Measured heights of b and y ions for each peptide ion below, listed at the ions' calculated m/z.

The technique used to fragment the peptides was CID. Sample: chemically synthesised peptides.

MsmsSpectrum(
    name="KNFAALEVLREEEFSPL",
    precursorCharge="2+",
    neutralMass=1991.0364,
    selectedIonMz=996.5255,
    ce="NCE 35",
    mz_values=[316.1867, 532.2878, 645.3719, 700.8802, 765.4016, 766.4037, 774.4145, 838.9358, 850.3829, 873.4828, 882.4518, 930.9781, 932.4780, 986.5670, 1006.4840],
    intensity_values=[0.020, 0.020, 0.030, 0.020, 0.060, 0.040, 0.040, 0.330, 0.010, 0.250, 1.000, 0.100, 0.010, 0.030, 0.090],
    label=["y3", "b5", "b6", "b12++", "b13++", "y13++", "b7", "b14++", "y7", "b8", "b15++", "b16++", "y16++", "b9", "y8"]
)

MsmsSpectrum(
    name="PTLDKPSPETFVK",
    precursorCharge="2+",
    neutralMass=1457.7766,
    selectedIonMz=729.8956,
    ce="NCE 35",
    mz_values=[246.1812, 312.1918, 326.6869, 393.2496, 427.2187, 494.2973, 516.7899, 533.7744, 555.3137, 574.3033, 607.3086, 623.3399, 630.8453, 652.3665, 656.8428, 681.3692, 720.3926, 739.3985, 807.4247, 904.4775, 965.4938, 1032.5724, 1066.5415, 1147.5994, 1213.6100, 1260.6835, 1312.6783],
    intensity_values=[0.020, 0.050, 0.010, 0.020, 0.300, 0.090, 0.050, 0.010, 0.230, 0.030, 0.060, 0.020, 0.140, 0.020, 0.050, 0.060, 0.350, 0.030, 0.040, 1.000, 0.080, 0.250, 0.020, 0.100, 0.060, 0.030, 0.070],
    label=["y2", "b3", "b6++", "y3", "b4", "y4", "y9++", "b10++", "b5", "y10++", "b11++", "y5", "y11++", "b6", "b12++", "y12++", "y6", "b7", "y7", "y8", "b9", "y9", "b10", "y10", "b11", "y11", "b12"]
)

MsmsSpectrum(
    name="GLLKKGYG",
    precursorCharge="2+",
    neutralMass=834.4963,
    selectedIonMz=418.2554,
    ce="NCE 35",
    mz_values=[171.1128, 239.1026, 284.1969, 296.1241, 333.2027, 380.7394, 389.7447, 424.2191, 540.3868, 552.3140, 597.4083, 665.3981],
    intensity_values=[0.180, 0.110, 0.050, 0.050, 1.000, 0.060, 0.230, 0.180, 0.040, 0.590, 0.050, 0.790],
    label=["b2", "y2", "b3", "y3", "y6++", "b7++", "y7++", "y4", "b5", "y5", "b6", "y6"]
)

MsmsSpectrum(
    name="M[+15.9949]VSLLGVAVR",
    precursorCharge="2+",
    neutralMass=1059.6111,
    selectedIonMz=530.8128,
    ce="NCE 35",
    mz_values=[175.1190, 247.1111, 274.1874, 334.1431, 345.2245, 444.2929, 447.2272, 501.3144, 560.3112, 614.3984, 617.3327, 716.4011, 727.4825, 787.4382, 814.5145, 886.5067, 913.5829],
    intensity_values=[0.040, 0.280, 0.090, 0.100, 0.420, 0.100, 0.080, 0.820, 0.320, 0.480, 0.050, 0.200, 0.250, 0.070, 1.000, 0.060, 0.020],
    label=["y1", "b2", "y2", "b3", "y3", "y4", "b4", "y5", "b5", "y6", "b6", "b7", "y7", "b8", "y8", "b9", "y9"]
)

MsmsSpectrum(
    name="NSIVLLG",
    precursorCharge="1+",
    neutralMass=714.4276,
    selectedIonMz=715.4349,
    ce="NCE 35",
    mz_values=[315.1663, 401.2758, 414.2347, 527.3188, 640.4028],
    intensity_values=[0.050, 0.020, 0.120, 0.260, 1.000],
    label=["b3", "y4", "b4", "b5", "b6"]
)

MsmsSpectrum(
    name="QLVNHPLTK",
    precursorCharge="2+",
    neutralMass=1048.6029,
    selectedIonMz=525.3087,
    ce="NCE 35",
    mz_values=[229.6523, 242.1499, 248.1605, 341.2183, 355.2032, 404.7374, 452.2560, 458.2973, 461.2794, 592.3202, 595.3562, 709.3992, 808.4676, 903.5047, 921.5516],
    intensity_values=[0.428, 0.143, 0.143, 0.143, 0.143, 0.286, 0.143, 1.000, 0.428, 0.428, 0.143, 0.428, 0.714, 0.286, 0.286],
    label=["y4++", "b2", "y2", "b3", "y6++", "y7++", "b8++", "y4", "y8++", "b5", "y5", "y6", "y7", "b8", "y8"]
)

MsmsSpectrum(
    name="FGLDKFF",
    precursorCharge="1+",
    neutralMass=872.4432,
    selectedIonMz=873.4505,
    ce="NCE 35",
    mz_values=[318.1812, 433.2082, 441.2496, 556.2766, 561.3031, 669.3607, 708.3715, 726.3821],
    intensity_values=[0.020, 0.260, 0.070, 0.040, 0.320, 0.020, 1.000, 0.030],
    label=["b3", "b4", "y3", "y4", "b5", "y5", "b6", "y6"]
)

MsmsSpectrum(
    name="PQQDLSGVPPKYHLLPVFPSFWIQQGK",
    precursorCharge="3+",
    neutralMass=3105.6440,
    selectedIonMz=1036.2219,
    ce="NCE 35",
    mz_values=[354.1772, 453.7452, 460.2514, 469.2041, 573.3355, 582.2882, 619.3218, 668.8561, 669.3203, 717.3824, 724.3701, 726.3417, 759.4148, 773.9245, 780.9121, 825.4101, 830.4665, 837.4541, 885.9805, 906.4832, 922.4629, 935.5147, 980.5276, 993.5153, 1009.0489, 1019.5156, 1044.5751, 1057.5753, 1090.5680, 1093.1014, 1101.0913, 1141.6278, 1174.6255, 1191.1621, 1219.6729, 1237.6365, 1263.1888, 1267.6652, 1310.6740, 1319.7308, 1324.2072, 1336.7048, 1377.2443, 1388.2365, 1433.7576, 1441.2736, 1447.7328, 1452.2657, 1546.8417, 1560.8169, 1659.9258, 1673.9010],
    intensity_values=[0.050, 0.020, 0.010, 0.130, 0.020, 0.060, 0.030, 0.020, 0.040, 0.080, 0.030, 0.050, 0.060, 0.010, 0.100, 0.310, 0.010, 0.680, 0.040, 0.030, 0.040, 0.180, 0.040, 0.050, 0.190, 0.050, 0.030, 0.020, 0.300, 0.060, 0.010, 1.000, 0.020, 0.030, 0.090, 0.190, 0.250, 0.050, 0.030, 0.110, 0.060, 0.030, 0.080, 0.040, 0.800, 0.070, 0.010, 0.030, 0.100, 0.020, 0.030, 0.050],
    label=["b3", "y7++", "y4", "b4", "y5", "b5", "y10++", "y11++", "b6", "y12++", "b13++", "b7", "y6", "y13++", "b14++", "b8", "y14++", "b15++", "b16++", "y7", "b9", "b17++", "y16++", "y8", "b18++", "b10", "y17++", "b19++", "y9", "y18++", "b20++", "y19++", "b21++", "y20++", "y21++", "y10", "y22++", "b22++", "b12", "y23++", "b23++", "y11", "y24++", "b24++", "y12", "y25++", "b13", "b25++", "y13", "b14", "y14", "b15"]
)

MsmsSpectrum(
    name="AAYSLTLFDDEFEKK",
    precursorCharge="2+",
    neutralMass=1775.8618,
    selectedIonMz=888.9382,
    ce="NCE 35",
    mz_values=[275.2078, 306.1448, 393.1768, 404.2504, 455.7113, 506.2609, 551.3188, 585.7875, 607.3086, 636.3113, 680.3614, 692.8534, 720.3926, 736.3694, 795.3883, 815.8854, 817.9011, 853.4196, 867.4611, 910.4153, 982.4880, 1057.4836, 1097.5150, 1170.5677, 1271.6154, 1384.6995, 1471.7314, 1502.6686, 1630.7635, 1634.7948],
    intensity_values=[0.050, 0.010, 0.070, 0.010, 0.020, 0.060, 0.070, 0.070, 0.080, 0.120, 0.330, 0.120, 0.100, 0.220, 0.810, 0.040, 0.410, 0.170, 0.450, 0.380, 0.120, 1.000, 0.140, 0.620, 0.810, 0.130, 0.090, 0.030, 0.040, 0.040],
    label=["y2", "b3", "b4", "y3", "y7++", "b5", "y4", "y9++", "b6", "y10++", "y5", "y11++", "b7", "y12++", "y6", "b14++", "y13++", "y14++", "b8", "y7", "b9", "y8", "b10", "y9", "y10", "y11", "y12", "b13", "b14", "y13"]
)

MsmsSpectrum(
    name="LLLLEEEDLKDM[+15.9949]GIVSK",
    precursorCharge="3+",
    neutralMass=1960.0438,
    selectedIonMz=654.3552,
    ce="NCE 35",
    mz_values=[227.1754, 340.2595, 447.2417, 453.3435, 503.3188, 561.2972, 582.3861, 625.8185, 690.3398, 754.8611, 765.3811, 811.4031, 867.9451, 924.4872, 955.4982],
    intensity_values=[0.080, 0.050, 0.010, 0.020, 0.030, 0.010, 0.010, 0.010, 0.060, 0.240, 0.010, 0.330, 1.000, 0.050, 0.010],
    label=["b2", "b3", "y8++", "b4", "y5", "y10++", "b5", "y11++", "y12++", "y13++", "y7", "y14++", "y15++", "y16++", "b8"]
)

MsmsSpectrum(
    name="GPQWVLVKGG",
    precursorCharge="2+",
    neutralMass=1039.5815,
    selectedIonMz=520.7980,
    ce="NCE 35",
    mz_values=[155.0815, 261.1557, 283.1401, 286.6920, 360.2242, 443.7609, 454.7713, 469.2194, 473.3082, 483.2820, 492.2873, 568.2878, 572.3766, 681.3719, 758.4559, 780.4403, 886.5145, 908.5353],
    intensity_values=[0.010, 0.450, 0.050, 0.010, 0.240, 0.070, 0.180, 0.230, 0.370, 0.150, 0.070, 0.330, 0.330, 0.280, 0.380, 1.000, 0.070, 0.070],
    label=["b2", "y3", "b3", "y6++", "y4", "y8++", "b8++", "b4", "y5", "b9++", "y9++", "b5", "y6", "b6", "y7", "b7", "y8", "b8"]
)

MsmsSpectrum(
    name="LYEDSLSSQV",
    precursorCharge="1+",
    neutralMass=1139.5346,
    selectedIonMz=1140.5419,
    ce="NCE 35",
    mz_values=[406.1973, 420.2089, 521.2242, 533.2930, 608.2562, 620.3250, 721.3403, 735.3519, 808.3723, 864.3945, 895.4044, 1023.4630, 1027.4579],
    intensity_values=[0.020, 0.020, 0.110, 0.060, 0.130, 0.060, 0.480, 0.050, 0.290, 0.110, 0.240, 1.000, 0.010],
    label=["b3", "y4", "b4", "y5", "b5", "y6", "b6", "y7", "b7", "y8", "b8", "b9", "y9"]
)